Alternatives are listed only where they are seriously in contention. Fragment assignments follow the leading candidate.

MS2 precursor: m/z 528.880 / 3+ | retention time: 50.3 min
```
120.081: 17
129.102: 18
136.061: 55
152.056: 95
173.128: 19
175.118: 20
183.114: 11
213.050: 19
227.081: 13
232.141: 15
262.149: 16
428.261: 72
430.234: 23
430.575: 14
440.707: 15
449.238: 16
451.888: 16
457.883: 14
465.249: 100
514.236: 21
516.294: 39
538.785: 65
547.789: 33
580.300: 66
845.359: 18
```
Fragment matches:
m/z 465.249: y8-H3PO4 2+
m/z 428.261: y4
m/z 538.785: y9-H3PO4 2+
m/z 514.236: y8 2+
m/z 175.118: y1
m/z 213.050: b2-NH3
m/z 120.081: immonium F
m/z 232.141: y2
m/z 440.707: y7 2+
Call: DNT(+79.97)FFRES(+79.97)PVGR - near certain
Formula: C62H95N19O26P2
Calculated monoisotopic mass: 1583.6171 Da
Bond coverage: 5 of 11
Species: Homo sapiens
Measured neutral mass: 1583.618 Da
Order taken from the database: D1-F4, R6-S8, P9-V10

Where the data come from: The material is from Homo sapiens. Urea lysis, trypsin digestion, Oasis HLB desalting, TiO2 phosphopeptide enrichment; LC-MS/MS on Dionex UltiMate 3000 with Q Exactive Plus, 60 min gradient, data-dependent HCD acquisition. Conditions of this sample: material: cancer cell line. Proteins were proteolysed with trypsin. Acquisition instrument: Q Exactive Plus.